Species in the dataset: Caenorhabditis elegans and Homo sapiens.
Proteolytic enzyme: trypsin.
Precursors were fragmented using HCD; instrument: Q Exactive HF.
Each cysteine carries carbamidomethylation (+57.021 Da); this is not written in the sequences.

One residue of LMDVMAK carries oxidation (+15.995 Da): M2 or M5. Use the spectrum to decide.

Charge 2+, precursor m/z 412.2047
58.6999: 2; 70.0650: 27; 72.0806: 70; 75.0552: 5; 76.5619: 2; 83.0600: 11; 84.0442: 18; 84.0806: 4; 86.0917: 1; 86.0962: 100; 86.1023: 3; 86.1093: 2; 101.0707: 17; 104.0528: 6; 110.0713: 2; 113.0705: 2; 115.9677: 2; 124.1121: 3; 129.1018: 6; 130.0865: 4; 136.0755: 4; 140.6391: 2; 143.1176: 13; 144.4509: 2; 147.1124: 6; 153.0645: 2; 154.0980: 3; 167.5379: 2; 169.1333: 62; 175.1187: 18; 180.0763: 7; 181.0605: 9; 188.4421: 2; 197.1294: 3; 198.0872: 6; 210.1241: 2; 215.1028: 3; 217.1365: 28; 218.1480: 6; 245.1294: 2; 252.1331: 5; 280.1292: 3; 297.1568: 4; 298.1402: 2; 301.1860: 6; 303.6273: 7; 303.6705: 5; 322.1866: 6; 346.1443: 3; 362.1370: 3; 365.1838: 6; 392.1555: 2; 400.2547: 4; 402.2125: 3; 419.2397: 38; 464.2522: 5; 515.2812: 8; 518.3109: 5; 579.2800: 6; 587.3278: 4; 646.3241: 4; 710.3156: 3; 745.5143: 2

Site assignment: M5 (LMDVM[Oxidation]AK). A modification at M5 accounts for y3 at 365.1838, y4 at 464.2522 and y5 at 579.2800, whereas one at M2 does not.

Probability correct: 99%
Peak labels: 86.0962: imm(L/I), 72.0806: imm(V), 217.1365: a2, 515.2812: y5-CH4SO, 104.0528: imm(M), 129.1018: y1-H2O, 147.1124: y1, 579.2800: y5, 218.1480: y2, 365.1838: y3, 301.1860: y3-CH4SO, 464.2522: y4, 84.0806: imm(K-NH3), 400.2547: y4-CH4SO, 646.3241: y6-CH4SO, 130.0865: y1-NH3, 346.1443: MDV internal, 362.1370: DVM[Oxidation] internal, 215.1028: DV internal, 710.3156: y6, 245.1294: b2